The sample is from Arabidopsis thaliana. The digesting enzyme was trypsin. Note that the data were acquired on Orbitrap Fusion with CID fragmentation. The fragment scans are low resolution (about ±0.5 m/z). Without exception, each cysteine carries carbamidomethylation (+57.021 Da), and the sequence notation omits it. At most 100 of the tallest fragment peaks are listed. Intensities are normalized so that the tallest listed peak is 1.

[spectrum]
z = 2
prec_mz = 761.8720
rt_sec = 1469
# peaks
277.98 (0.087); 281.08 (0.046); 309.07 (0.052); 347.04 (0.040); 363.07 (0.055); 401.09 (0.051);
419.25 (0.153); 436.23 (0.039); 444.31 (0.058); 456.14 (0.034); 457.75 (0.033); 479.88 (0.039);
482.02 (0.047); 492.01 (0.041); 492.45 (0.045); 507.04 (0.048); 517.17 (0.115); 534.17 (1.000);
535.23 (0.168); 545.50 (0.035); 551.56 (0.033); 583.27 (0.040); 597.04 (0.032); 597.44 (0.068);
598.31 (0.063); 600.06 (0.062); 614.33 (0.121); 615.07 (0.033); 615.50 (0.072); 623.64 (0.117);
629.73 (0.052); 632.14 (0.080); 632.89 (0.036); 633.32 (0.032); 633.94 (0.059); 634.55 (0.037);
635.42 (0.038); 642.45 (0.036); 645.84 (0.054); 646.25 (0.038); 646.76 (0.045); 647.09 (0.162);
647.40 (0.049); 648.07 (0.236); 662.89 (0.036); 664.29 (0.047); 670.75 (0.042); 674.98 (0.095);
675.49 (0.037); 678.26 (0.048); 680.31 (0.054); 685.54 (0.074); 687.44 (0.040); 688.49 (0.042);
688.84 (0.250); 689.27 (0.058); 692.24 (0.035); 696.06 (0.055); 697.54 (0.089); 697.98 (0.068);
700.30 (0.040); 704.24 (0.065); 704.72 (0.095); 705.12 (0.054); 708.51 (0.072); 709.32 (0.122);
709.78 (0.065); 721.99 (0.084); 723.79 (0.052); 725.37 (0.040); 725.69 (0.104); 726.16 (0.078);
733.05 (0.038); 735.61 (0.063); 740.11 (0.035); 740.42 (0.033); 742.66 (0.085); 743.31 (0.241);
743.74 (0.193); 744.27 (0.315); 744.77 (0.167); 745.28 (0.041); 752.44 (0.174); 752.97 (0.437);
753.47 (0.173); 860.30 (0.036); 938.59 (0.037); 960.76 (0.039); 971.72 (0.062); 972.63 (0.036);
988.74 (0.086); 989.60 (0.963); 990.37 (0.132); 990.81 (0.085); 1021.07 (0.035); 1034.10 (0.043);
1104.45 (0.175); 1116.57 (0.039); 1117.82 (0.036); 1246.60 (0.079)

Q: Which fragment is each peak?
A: 277.98 (y2), 401.09 (b3-H2O), 419.25 (b3), 517.17 (b4-NH3), 534.17 (b4), 614.33 (b5-NH3), 646.25 (y5-NH3), 674.98 (y11-H2O 2+), 688.84 (b11 2+), 752.97 (precursor-H2O 2+), 860.30 (b7), 989.60 (y8), 1104.45 (y9), 1116.57 (b9)

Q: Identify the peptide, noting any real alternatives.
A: {"RFDDPQTQKEMK": "99%"}

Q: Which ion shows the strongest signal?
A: The m/z 534.17 peak is b4, meaning the first 4 residues (RFDD), charge 1+.

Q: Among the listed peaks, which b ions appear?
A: b3, b4, b7, b9 and b11.

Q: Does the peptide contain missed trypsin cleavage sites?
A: 2 altogether: after R1 and K9.

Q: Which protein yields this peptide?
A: Heat shock 70 kDa protein 9, mitochondrial (HSP70-9, Q8GUM2), residues 126 to 137; the same sequence is also encoded elsewhere (other genes: 1).